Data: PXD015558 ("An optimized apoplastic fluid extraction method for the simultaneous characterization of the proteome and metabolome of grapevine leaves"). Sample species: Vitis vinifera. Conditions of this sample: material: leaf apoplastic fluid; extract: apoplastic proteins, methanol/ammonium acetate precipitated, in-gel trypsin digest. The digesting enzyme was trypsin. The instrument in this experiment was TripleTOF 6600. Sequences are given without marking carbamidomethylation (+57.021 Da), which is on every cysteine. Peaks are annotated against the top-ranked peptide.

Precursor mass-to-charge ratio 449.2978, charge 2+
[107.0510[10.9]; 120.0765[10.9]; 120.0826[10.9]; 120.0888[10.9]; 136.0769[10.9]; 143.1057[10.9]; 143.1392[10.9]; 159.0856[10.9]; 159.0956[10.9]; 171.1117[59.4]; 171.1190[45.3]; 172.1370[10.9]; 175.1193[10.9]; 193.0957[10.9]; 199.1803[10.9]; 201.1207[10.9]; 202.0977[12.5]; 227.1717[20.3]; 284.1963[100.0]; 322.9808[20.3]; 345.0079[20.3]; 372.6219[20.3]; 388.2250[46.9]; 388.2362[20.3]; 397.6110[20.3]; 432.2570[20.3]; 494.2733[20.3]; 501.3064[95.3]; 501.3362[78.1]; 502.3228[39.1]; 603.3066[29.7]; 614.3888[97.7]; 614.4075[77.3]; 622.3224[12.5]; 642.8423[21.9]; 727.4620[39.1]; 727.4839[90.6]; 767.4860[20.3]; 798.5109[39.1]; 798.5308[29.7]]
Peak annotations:
ion	m/z
b2	171.1117
y1	175.1193
internal LL-CO	199.1803
internal LL	227.1717
b3	284.1963
y3	388.2250
y4	501.3064
y5	614.4075
y6	727.4839
y7	798.5109
Hits: {"VALLLVNR": "firm"}
Molecular formula: C41H76N12O10
Backbone bonds with an ion: 6 of 7
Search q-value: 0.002
Observed mass: 896.581 Da
Residues whose order the peaks leave open: V6-N7